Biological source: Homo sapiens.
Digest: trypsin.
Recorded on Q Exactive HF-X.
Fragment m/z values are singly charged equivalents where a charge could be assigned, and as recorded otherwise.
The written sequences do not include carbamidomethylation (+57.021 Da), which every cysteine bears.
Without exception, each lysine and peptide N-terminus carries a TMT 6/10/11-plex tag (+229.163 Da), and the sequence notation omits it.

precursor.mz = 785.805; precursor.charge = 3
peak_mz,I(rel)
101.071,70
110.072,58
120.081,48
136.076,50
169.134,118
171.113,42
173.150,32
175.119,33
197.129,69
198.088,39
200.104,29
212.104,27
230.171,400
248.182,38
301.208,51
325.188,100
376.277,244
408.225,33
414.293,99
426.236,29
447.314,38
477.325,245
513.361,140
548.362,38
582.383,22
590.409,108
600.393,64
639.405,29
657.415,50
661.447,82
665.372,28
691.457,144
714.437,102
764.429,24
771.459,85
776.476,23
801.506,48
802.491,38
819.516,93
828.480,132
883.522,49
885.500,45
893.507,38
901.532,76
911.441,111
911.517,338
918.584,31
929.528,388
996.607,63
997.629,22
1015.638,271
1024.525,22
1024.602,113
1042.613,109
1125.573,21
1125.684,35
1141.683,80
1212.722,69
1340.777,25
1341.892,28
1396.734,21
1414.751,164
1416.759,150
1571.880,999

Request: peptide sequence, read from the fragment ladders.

A neutral mass of 2354.393 Da follows from the precursor at m/z 785.805 with charge 3+.

Stepping through the y ions from the C-terminus, beginning from water plus a proton (19.018):
y1 376.277: +357.259 = K(+229.16)
y2 477.325: +101.048 = T
y3 590.409: +113.084 = L/I
y4 691.457: +101.048 = T
y5 819.516: +128.059 = Q
y6 918.584: +99.068 = V
y7 1015.638: +97.054 = P
How far from the last y ion to MH+? 1339.76 = a stretch of undetermined residues

b ladder from the N-terminus, baseline proton = 1.007:
b1 301.208: +300.201 = A with the terminal +229.16
b2 414.293: +113.085 = L/I
b3 513.361: +99.068 = V
b4 600.393: +87.032 = S
b5 657.415: +57.022 = G
b6 714.437: +57.022 = G
b7 771.459: +57.022 = G
b8 828.480: +57.021 = G
b9 929.528: +101.048 = T
b10 1042.613: +113.085 = L/I
b11 1141.683: +99.070 = V
b12 1212.722: +71.039 = A
b13 1340.777: +128.055 = Q

Result: AIVSGGGGTIVAQPVQTLTK, 2354.394 Da (calculated). Note that the steps do not separate L from I.

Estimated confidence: high, 99%
What each peak is:
m/z 230.171: cleaved tag
m/z 929.528: b9
m/z 911.517: b9-H2O
m/z 1015.638: y7
m/z 477.325: y2
m/z 376.277: y1
m/z 691.457: y4
m/z 513.361: b3
m/z 828.480: b8
m/z 169.134: int. PV-CO
m/z 1024.602: b10-H2O
m/z 1042.613: b10
m/z 590.409: y3
m/z 714.437: b6
m/z 325.188: int. QPV
m/z 414.293: b2
m/z 819.516: y5
m/z 771.459: b7
m/z 1141.683: b11
m/z 901.532: a9
m/z 101.071: immonium Q
m/z 197.129: int. PV
m/z 1212.722: b12
m/z 600.393: b4
m/z 301.208: b1
m/z 657.415: b5
m/z 801.506: y5-H2O
m/z 171.113: int. VA
m/z 802.491: y5-NH3
m/z 1125.684: y8-H2O
m/z 918.584: y6
m/z 639.405: b5-H2O
m/z 200.104: int. AQ
m/z 426.236: int. PVQT
m/z 1340.777: b13
m/z 582.383: b4-H2O
m/z 997.629: y7-H2O